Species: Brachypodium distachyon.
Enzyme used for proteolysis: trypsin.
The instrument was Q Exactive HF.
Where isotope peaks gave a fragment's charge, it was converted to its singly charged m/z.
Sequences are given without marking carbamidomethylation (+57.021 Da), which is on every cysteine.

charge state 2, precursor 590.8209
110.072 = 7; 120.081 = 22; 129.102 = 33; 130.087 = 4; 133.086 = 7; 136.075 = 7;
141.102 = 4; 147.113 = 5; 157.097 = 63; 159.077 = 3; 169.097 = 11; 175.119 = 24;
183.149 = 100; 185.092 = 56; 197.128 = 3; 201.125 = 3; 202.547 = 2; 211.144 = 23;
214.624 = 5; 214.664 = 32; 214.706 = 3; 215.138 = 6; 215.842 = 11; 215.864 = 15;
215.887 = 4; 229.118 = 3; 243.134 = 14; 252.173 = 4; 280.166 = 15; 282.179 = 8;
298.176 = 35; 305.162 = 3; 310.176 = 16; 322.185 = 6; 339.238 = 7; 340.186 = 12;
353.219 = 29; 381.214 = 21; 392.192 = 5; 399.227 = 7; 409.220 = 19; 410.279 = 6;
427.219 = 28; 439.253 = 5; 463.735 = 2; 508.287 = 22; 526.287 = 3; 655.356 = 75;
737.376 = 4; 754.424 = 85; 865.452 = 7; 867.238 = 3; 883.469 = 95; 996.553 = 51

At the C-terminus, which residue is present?
Arginine, written R.

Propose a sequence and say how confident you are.
- SPLEVFVSFR [confident, 99%]

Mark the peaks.
120.081 imm F, 157.097 a2, 175.119 y1, 183.149 internal PL-CO, 185.092 b2, 201.125 internal EV-CO, 211.144 internal PL, 215.138 internal LE-CO, 229.118 internal EV, 243.134 internal LE, 280.166 b3-H2O, 298.176 b3, 305.162 y2-NH3, 322.185 y2, 340.186 internal PLE, 392.192 y3-NH3, 409.220 y3, 427.219 b4, 439.253 internal PLEV, 508.287 y4, 526.287 b5, 655.356 y5, 754.424 y6, 865.452 y7-H2O, 883.469 y7, 996.553 y8